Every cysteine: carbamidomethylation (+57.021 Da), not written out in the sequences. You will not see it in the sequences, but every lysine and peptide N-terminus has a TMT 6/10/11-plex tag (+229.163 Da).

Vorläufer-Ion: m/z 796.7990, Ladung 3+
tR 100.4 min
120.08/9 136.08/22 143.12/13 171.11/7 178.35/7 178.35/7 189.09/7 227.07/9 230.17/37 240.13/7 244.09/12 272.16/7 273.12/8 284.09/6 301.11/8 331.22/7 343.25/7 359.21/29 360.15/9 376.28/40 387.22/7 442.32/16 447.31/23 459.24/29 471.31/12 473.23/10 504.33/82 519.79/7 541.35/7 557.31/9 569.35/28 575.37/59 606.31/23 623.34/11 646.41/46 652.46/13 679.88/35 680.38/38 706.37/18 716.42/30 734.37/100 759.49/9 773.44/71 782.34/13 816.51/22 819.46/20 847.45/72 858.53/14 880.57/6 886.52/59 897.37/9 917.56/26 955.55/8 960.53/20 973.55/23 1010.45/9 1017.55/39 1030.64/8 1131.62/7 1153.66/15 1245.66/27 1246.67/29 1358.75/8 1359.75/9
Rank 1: EPLFGISTGNLITGLAAGAK
Probability correct: 50%
Close rivals: EPLFGISTGNIITGLAAGAK, probability 50%
Mass alone cannot separate the I and L versions.
Labelled peaks for the leading candidate:
  120.08 F immonium
  143.12 int(GI-28)
  171.11 int(GI)
  189.09 int(ST)
  230.17 whole tag
  272.16 int(ITG)
  273.12 int(TGN)
  331.22 a1
  359.21 b1
  360.15 int(STGN)
  376.28 y1
  447.31 y2
  504.33 y3
  541.35 a3
  569.35 b3
  575.37 y4
  646.41 y5
  716.42 b4
  759.49 y6
  773.44 b5
  816.51 y7
  858.53 a6
  886.52 b6
  917.56 y8
  955.55 b7-18
  973.55 b7
  1030.64 y9
  1131.62 b9
  1245.66 b10
  1246.67 b10 isotope
  1358.75 b11
  1359.75 b11 isotope

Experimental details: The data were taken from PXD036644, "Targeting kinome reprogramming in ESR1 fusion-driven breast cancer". Species in the dataset: Homo sapiens and Mus musculus. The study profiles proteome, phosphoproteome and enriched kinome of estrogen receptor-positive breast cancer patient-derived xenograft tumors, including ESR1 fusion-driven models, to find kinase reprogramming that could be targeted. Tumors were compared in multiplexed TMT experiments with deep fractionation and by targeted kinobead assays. Sample details: material: patient-derived xenograft tumor; clinical group: ER-positive breast cancer; fraction: 05. Digest: trypsin. The measurements used LTQ Orbitrap as the mass spectrometer and HCD for fragmentation.